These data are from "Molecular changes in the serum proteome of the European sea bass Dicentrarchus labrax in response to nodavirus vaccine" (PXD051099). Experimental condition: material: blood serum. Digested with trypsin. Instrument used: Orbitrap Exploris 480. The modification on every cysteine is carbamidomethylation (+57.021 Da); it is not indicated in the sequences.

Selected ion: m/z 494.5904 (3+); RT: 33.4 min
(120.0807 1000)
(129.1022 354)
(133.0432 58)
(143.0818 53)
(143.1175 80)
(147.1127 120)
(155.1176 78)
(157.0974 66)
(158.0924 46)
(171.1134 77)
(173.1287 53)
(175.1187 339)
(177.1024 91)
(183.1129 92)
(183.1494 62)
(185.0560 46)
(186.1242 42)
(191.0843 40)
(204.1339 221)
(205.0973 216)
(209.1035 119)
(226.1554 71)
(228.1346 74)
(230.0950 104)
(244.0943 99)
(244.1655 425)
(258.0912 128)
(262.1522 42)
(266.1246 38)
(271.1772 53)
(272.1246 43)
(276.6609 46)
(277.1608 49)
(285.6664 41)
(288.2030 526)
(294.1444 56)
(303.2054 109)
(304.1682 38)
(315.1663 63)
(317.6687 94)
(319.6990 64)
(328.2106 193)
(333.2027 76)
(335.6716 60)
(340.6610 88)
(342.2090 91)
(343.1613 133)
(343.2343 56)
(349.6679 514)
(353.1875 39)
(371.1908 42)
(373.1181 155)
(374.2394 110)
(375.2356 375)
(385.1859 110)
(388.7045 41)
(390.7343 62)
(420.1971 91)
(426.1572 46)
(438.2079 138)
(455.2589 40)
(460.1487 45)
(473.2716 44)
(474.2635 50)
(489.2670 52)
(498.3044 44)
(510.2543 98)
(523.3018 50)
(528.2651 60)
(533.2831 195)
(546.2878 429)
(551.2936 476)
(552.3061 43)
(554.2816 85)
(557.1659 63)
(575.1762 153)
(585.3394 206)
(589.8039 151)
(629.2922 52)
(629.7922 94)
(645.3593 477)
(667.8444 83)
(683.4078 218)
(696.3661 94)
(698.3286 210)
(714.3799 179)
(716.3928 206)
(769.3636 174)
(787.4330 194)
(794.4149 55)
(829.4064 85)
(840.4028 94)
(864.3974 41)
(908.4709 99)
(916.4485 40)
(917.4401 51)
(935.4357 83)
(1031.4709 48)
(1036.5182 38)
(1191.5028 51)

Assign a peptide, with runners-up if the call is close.
FGVAAQNCYKVPK (99%)

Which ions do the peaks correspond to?
120.0807 imm. F | 129.1022 y(1)-H2O | 133.0432 imm. C(cam) | 147.1127 y(1) | 177.1024 a(2) | 205.0973 b(2) | 226.1554 y(2)-H2O | 244.1655 y(2) | 304.1682 b(3) | 343.2343 y(3) | 510.2543 y(8)-NH3^2+ | 554.2816 y(9)^2+ | 589.8039 y(10)^2+ | 667.8444 y(12)^2+ | 794.4149 y(6) | 908.4709 y(7) | 1036.5182 y(8)
Likely also present: AHGATIM(+15.99)AAVGDAVGK (3+), giving 204.1339 y(2) | 209.1035 b(2) | 266.1246 b(3) | 374.2394 y(4) | 438.2079 b(5) | 489.2670 y(5) | 546.2878 y(6) | 551.2936 b(6) | 645.3593 y(7) | 698.3286 b(7) | 716.3928 y(8) | 769.3636 b(8) | 787.4330 y(9) | 840.4028 b(9)